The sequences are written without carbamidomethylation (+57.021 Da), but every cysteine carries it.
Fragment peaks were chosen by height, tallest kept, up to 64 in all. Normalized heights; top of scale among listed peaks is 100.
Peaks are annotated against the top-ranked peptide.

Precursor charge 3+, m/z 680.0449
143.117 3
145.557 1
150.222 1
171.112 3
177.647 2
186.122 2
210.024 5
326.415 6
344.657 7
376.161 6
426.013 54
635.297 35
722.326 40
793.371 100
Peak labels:
  635.30 y(7)
  722.33 y(8)
  793.37 y(9)
  171.11 b(2)
  143.12 a(2)
  186.12 internal GK
Proposed sequence: AVAPGKPLIIGEVASGETGGSK
How sure: tentative, 60%
Alternatives: something unlisted - tentative, 40%
Neutral mass: 2037.113 Da

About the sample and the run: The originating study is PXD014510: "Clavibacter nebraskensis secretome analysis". The sample analysed here came from Clavibacter nebraskensis NCPPB 2581. Secretomes of a highly aggressive and a weakly aggressive Clavibacter nebraskensis strain were compared after growth in host (corn) and non-host (tomato) xylem sap. The design crosses two strains with two xylem sap media, with biological replicates, analysed by bottom-up proteomics. Recorded for this sample: material: bacterial secretome; strain: DOAB232 (weakly aggressive); medium: tomato xylem sap (non-host). Peptides were generated by digestion with trypsin. Measurements were performed with Q Exactive as the instrument.